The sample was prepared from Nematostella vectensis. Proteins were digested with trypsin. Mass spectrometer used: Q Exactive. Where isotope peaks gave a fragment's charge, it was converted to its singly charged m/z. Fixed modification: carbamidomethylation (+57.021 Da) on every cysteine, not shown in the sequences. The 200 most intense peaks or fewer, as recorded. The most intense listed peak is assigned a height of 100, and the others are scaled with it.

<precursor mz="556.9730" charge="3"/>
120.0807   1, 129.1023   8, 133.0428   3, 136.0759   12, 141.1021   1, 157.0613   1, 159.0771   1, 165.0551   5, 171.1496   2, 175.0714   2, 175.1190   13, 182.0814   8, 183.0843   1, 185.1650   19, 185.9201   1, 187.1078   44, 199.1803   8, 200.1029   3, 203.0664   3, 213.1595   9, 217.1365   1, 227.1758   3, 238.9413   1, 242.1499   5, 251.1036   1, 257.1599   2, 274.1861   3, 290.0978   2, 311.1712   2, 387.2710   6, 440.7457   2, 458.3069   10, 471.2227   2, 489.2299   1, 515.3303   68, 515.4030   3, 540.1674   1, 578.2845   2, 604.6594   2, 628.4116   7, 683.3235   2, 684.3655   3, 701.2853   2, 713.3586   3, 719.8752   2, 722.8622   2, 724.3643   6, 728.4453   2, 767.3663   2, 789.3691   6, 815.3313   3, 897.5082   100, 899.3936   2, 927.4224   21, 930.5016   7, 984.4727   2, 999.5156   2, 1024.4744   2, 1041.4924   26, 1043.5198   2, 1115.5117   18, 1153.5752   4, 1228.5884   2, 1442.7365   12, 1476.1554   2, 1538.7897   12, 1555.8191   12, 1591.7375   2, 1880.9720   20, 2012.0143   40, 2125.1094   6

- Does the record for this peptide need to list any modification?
  No, none to report.

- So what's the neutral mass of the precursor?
  By the relation M = (m/z − 1.00728) × 3, M is 1667.897 Da.

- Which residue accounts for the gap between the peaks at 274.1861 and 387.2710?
  Observed difference: 113.0849. Matching residue: leucine or isoleucine (L/I). Residue mass: 113.0841.

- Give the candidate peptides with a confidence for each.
  ILDRGEAGDNLGALVR
Conf.: 0.99
Other candidates: none found

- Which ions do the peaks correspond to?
  175.1190: y1
274.1861: y2
387.2710: y3
458.3069: y4
515.3303: y5
628.4116: y6
1442.7365: y14
1555.8191: y15
227.1758: b2
684.3655: b6
1041.4924: b10
257.1599: y2-NH3
713.3586: y14-NH3^2
1538.7897: y15-NH3
1024.4744: b10-NH3
199.1803: a2
242.1499: LGA internal

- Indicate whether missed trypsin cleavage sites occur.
  Number missed: 1, directly after R4.